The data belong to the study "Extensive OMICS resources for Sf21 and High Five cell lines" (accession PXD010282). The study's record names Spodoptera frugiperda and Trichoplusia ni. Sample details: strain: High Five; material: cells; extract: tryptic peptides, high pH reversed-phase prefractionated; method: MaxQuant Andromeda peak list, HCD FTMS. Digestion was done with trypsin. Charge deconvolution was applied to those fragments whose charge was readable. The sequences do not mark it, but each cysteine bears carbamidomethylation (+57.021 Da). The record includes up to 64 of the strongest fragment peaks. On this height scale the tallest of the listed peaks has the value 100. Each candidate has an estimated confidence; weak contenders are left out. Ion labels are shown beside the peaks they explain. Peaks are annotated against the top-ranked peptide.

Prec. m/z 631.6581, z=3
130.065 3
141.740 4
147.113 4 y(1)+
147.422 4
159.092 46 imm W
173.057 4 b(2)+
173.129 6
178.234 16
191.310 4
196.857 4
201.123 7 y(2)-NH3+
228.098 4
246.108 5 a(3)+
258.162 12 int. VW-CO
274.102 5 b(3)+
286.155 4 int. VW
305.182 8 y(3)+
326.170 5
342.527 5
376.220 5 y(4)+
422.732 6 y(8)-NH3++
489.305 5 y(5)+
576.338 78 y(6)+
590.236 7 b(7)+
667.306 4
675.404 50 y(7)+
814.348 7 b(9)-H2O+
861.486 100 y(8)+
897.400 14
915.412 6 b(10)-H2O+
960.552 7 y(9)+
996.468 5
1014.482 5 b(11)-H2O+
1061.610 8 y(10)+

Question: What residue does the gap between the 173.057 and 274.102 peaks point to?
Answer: The step is 101.045; threonine (T) has residue mass 101.048 and matches it.

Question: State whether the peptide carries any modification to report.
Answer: Nope.

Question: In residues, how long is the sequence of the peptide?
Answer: The peptide has 19 residues.

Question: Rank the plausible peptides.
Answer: DGTGTASLETVWVSLASAK
Certainty: high, 99%